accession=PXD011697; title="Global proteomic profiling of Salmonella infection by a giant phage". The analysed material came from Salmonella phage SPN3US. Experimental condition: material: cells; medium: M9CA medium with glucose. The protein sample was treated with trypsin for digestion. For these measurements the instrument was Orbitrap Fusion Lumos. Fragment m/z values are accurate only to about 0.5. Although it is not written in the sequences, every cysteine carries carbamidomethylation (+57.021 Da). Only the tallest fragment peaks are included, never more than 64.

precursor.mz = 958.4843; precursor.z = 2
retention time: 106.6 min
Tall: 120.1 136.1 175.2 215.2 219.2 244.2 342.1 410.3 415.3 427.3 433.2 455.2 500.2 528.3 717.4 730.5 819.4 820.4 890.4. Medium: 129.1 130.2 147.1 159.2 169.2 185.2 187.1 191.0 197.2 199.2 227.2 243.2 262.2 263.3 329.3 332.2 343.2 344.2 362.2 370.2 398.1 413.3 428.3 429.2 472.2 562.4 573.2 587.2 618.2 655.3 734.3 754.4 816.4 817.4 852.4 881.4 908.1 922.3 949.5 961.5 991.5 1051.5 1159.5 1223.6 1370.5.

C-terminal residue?
R = arginine.

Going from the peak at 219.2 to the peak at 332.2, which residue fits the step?
Taking the difference yields 113.0, in agreement with leucine or isoleucine (L/I), residue mass 113.1.

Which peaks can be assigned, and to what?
[(175.2, "y1"), (500.2, "y4"), (587.2, "y5"), (734.3, "y6"), (881.4, "y7"), (1051.5, "y9"), (1223.6, "y11"), (1370.5, "y12"), (219.2, "b2"), (332.2, "b3"), (433.2, "b4"), (922.3, "b9"), (415.3, "b4-H2O"), (528.3, "b5-H2O"), (191.0, "a2"), (949.5, "precursor-H2O^2+"), (120.1, "imm(F)")]

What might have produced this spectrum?
AFLTLFGDGIM[+15.9949]FSPLDR
ID confidence: firm

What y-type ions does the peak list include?
y1, y4, y5, y6, y7, y9, y11 and y12.

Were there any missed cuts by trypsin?
No missed cleavages.

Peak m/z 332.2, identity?
The peak at m/z 332.2 is assigned to b3, which represents the first 3 residues (AFL), charge 1+.